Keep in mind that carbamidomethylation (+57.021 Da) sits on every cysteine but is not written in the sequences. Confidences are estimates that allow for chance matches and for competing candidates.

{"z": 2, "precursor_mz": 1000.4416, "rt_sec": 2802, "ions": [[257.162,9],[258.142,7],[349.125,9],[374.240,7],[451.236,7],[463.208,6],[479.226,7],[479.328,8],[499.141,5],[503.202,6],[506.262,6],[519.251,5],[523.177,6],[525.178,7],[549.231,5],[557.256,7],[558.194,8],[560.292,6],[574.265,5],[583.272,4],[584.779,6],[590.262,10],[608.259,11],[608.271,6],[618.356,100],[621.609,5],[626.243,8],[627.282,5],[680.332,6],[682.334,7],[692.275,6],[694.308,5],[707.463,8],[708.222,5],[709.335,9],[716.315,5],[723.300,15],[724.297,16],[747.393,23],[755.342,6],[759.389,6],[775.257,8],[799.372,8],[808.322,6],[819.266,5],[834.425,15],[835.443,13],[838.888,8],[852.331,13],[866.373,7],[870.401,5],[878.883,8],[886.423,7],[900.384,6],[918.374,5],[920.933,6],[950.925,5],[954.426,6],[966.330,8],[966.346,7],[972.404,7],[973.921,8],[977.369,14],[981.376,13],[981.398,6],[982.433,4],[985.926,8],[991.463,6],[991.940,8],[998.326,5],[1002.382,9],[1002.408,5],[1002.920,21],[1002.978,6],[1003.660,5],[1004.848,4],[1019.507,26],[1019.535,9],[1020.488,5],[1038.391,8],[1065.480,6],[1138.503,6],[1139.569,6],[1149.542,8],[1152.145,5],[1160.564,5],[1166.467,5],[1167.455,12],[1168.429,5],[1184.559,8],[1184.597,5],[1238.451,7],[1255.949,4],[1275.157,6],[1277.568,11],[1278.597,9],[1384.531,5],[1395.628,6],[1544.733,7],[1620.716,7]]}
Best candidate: SLFMEDEEGQSEPFVQK 99%
Formula: C87H130N20O32S
Theoretical neutral mass: 1998.8881 Da
Precursor mass error: -9.7 ppm
Share of listed intensity explained: 33%
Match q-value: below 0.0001
Neutral mass: 1998.869 Da
Fragment annotation: y3+ (374.240), y5+ (618.356), y6+ (747.393), y7+ (834.425), y9+ (1019.507), y11+ (1277.568), y15++ (900.384), b4+ (479.226), b5+ (608.271), b6+ (723.300), b7+ (852.331), b8+ (981.398), b9+ (1038.391), b10+ (1166.467), y2-NH3+ (258.142), b5-H2O+ (590.262), a4+ (451.236), p-H2O++ (991.463), p-NH3++ (991.940)

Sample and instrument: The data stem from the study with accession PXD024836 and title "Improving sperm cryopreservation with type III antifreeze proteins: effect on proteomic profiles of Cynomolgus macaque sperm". The sample: organism: Macaca fascicularis; material: sperm. The protein sample was treated with trypsin for digestion. Mass spectrometer: timsTOF Pro.